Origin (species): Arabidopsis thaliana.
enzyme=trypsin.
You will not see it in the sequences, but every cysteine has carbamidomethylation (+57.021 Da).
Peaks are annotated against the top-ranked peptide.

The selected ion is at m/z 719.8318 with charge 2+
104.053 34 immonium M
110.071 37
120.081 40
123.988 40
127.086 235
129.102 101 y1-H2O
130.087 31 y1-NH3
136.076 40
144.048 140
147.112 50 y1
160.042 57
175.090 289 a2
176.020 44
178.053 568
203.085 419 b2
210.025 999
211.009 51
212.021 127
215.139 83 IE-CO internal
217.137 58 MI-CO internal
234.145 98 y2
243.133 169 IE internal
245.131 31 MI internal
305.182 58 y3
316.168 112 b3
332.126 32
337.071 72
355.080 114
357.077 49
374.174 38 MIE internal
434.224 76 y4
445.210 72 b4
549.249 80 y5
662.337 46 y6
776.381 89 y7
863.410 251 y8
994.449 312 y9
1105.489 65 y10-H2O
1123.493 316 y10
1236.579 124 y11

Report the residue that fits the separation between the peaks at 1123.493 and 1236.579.
A residue mass of 113.084, that of leucine or isoleucine (L/I), matches the observed gap of 113.086.

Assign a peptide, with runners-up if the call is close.
AMIEMSNLDEASK
Probability correct: 0.99

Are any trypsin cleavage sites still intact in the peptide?
No, none.